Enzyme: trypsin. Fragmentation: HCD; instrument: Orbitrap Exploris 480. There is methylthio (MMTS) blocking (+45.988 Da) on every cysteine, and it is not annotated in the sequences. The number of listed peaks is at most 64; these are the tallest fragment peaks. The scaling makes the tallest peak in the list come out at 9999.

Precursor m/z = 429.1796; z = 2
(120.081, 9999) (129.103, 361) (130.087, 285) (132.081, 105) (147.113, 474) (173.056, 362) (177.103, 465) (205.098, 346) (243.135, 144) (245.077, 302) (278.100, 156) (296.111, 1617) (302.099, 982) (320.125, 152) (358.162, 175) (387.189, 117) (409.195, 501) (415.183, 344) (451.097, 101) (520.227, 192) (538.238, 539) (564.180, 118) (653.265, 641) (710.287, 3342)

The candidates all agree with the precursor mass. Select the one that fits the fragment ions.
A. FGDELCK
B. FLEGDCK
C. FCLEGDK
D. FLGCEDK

FGDELCK, labeled A. Tally of matched b and y ions: 8 for A, 3 for B, 2 for C and 2 for D.

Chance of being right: 0.99
Fragment assignments:
F immonium	120.081
y1-18	129.103
y1-17	130.087
y1	147.113
int GD	173.056
a2	177.103
b2	205.098
int EL	243.135
int DE	245.077
y2-18	278.100
y2	296.111
int GDE	302.099
b3	320.125
int DEL	358.162
y3	409.195
int GDEL	415.183
y4-18	520.227
y4	538.238
y5	653.265
y6	710.287